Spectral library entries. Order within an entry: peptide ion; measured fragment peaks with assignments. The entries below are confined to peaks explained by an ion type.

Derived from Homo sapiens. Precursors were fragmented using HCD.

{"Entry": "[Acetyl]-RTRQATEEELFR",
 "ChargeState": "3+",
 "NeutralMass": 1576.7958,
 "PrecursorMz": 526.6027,
 "peaks": [[120.081, 196, "Imm-F"], [158.093, 61, "y1-NH3"], [175.119, 403, "y1"], [203.103, 64, "int. TE-CO"], [213.088, 128, "int. TE-H2O"], [231.098, 96, "int. TE"], [241.082, 149, "int. EE-H2O"], [259.092, 113, "int. EE"], [292.662, 54, "b4^2+"], [305.161, 159, "y2-NH3"], [322.188, 524, "y2"], [369.698, 97, "b6-H2O^2+"], [378.704, 71, "b6^2+"], [434.224, 63, "b7-H2O^2+"], [435.273, 605, "y3"], [439.240, 61, "b3-NH3"], [546.306, 124, "y4-H2O"], [564.316, 753, "y4"], [566.315, 76, "b4-H2O"], [584.318, 233, "b4"], [630.821, 103, "y10-H2O^2+"], [639.828, 248, "y10^2+"], [655.355, 563, "b5"], [675.347, 187, "y5-H2O"], [693.358, 1000, "y5"], [728.410, 93, "a6"], [738.391, 291, "b6-H2O"], [756.402, 286, "b6"], [804.390, 245, "y6-H2O"], [822.401, 668, "y6"], [857.452, 72, "a7"], [885.444, 316, "b7"], [905.447, 57, "y7-H2O"], [923.445, 207, "y7"], [996.484, 55, "b8-H2O"], [1014.489, 92, "b8"], [1143.535, 62, "b9"]]}
Chance of being right: 90%

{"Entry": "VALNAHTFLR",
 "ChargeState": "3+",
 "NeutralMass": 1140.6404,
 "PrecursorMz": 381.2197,
 "peaks": [[110.071, 606, "Imm-H"], [120.081, 1000, "Imm-F"], [143.118, 725, "a2"], [157.133, 628, "int. AL-CO"], [158.092, 111, "y1-NH3"], [171.112, 271, "b2"], [175.118, 482, "y1"], [185.127, 575, "int. AL"], [228.134, 221, "int. LN"], [299.169, 335, "int. ALN"], [328.186, 252, "y5-H2O^2+"], [337.190, 415, "y5^2+"], [363.703, 94, "y6-H2O^2+"], [372.709, 110, "y6^2+"], [421.220, 103, "y7-NH3^2+"], [429.733, 350, "y7^2+"], [486.272, 465, "y8^2+"], [513.282, 94, "y9-NH3^2+"], [521.791, 299, "y9^2+"], [536.315, 844, "y4"], [673.376, 690, "y5"], [744.402, 562, "y6"], [858.450, 685, "y7"]]}
Chance of being right: 99%

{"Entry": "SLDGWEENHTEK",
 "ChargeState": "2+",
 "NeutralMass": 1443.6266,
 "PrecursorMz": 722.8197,
 "peaks": [[110.071, 37, "Imm-H"], [129.102, 71, "y1-H2O"], [130.086, 60, "y1-NH3"], [147.113, 79, "y1"], [159.091, 186, "Imm-W"], [173.128, 1000, "a2"], [201.123, 315, "b2"], [216.113, 35, "int. GW-CO"], [229.118, 21, "int. LD"], [244.109, 76, "int. GW"], [258.145, 45, "y2-H2O"], [276.155, 49, "y2"], [298.140, 29, "b3-H2O"], [316.152, 125, "b3"], [355.160, 22, "b4-H2O"], [359.135, 59, "int. DGW"], [373.172, 50, "b4"], [377.203, 121, "y3"], [443.700, 19, "y7^2+"], [482.199, 36, "int. ENHT"], [496.248, 46, "y4-H2O"], [514.262, 108, "y4"], [528.223, 50, "y8-NH3^2+"], [531.256, 87, "a5"], [536.739, 50, "y8^2+"], [559.253, 38, "b5"], [565.248, 196, "y9^2+"], [613.756, 45, "y10-H2O^2+"], [614.257, 55, "y10-H2O^2+ 13C"], [622.760, 258, "y10^2+"], [628.305, 123, "y5"], [679.300, 23, "y11^2+"], [739.337, 48, "y6-H2O"], [757.345, 215, "y6"], [868.376, 133, "y7-H2O"], [869.355, 74, "y7-NH3"], [886.390, 514, "y7"], [1055.435, 36, "y8-NH3"], [1072.463, 160, "y8"], [1111.480, 36, "y9-H2O"], [1112.466, 46, "y9-NH3"], [1129.490, 281, "y9"], [1226.509, 67, "y10-H2O"], [1227.487, 91, "y10-NH3"], [1244.516, 407, "y10"], [1298.524, 19, "b11"]]}
Chance of being right: 99%